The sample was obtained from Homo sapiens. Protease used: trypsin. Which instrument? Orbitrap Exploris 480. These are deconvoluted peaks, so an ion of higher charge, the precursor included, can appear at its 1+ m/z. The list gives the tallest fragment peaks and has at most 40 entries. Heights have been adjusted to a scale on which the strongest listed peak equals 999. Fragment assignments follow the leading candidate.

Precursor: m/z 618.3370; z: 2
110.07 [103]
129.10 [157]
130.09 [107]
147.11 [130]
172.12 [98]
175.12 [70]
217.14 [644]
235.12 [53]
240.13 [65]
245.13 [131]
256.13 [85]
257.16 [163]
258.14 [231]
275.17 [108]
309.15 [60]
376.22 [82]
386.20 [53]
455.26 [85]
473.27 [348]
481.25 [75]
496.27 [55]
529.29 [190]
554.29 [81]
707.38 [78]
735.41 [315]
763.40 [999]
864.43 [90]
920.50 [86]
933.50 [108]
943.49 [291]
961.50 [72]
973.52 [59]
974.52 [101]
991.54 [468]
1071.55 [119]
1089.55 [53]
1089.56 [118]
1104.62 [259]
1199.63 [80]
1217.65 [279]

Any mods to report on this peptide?
No.

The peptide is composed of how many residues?
Its length is 11 residues.

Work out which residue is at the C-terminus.
Lysine (K).

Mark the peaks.
- b7, 763.40
- a2, 217.14
- y9, 991.54
- y4, 473.27
- a7, 735.41
- b9-H2O, 943.49
- y10, 1104.62
- y2-NH3, 258.14
- b5, 529.29
- y2-H2O, 257.16
- y1-H2O, 129.10
- b2, 245.13
- y1, 147.11
- b10-H2O, 1071.55
- b10, 1089.56
- y2, 275.17
- y1-NH3, 130.09
- H immonium, 110.07
- y9-NH3, 974.52
- y8, 920.50
- y4-H2O, 455.26
- y3, 376.22
- y6, 707.38
- b9++, 481.25
- b9, 961.50
- y9-H2O, 973.52
- y9++, 496.27
- int(PH), 235.12

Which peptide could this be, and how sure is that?
* MLAGRPHPTQK, probability 90%

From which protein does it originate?
Acetyl-CoA carboxylase 1 (ACACA, Q13085), residues 1937 to 1947.

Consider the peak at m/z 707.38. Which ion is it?
That's y6 at m/z 707.38, in other words the last 6 residues (PHPTQK), charge 1+.